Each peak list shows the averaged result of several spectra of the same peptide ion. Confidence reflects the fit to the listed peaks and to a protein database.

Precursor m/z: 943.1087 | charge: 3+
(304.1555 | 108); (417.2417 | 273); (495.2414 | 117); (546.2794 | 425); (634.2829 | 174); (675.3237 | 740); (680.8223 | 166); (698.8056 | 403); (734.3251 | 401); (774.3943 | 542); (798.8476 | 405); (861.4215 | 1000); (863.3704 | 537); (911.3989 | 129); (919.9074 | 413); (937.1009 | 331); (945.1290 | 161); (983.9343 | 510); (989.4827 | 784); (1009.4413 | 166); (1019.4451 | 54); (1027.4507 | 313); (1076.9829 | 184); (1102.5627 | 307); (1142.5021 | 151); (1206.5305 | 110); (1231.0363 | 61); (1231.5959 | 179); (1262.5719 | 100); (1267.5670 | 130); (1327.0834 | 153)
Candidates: {"KAPAPTADAEDEAEAEELQSVEELER": 0.99}
Mods: none | Molecular formula: C117H187N31O50 | Calculated monoisotopic mass: 2826.3043 Da | Share of listed intensity explained: 93% | Bonds covered: 13 of 25 | Order taken from the database: K1-A13
Peaks accounted for: 304.1555 = y2+ | 417.2417 = y3+ | 546.2794 = y4+ | 675.3237 = y5+ | 774.3943 = y6+ | 861.4215 = y7+ | 989.4827 = y8+ | 495.2414 = y8++ | 1102.5627 = y9+ | 1231.5959 = y10+ | 680.8223 = y11++ | 1267.5670 = b13+ | 634.2829 = b13++ | 698.8056 = b14++ | 734.3251 = b15++ | 798.8476 = b16++ | 863.3704 = b17++ | 919.9074 = b18++ | 983.9343 = b19++ | 1027.4507 = b20++ | 1076.9829 = b21++ | 1262.5719 = b24++ | 1327.0834 = b25++ | 911.3989 = b18-NH3++ | 937.1009 = precursor-H2O+++

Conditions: Sample source (organism): Zea mays. Fragmentation type: CID.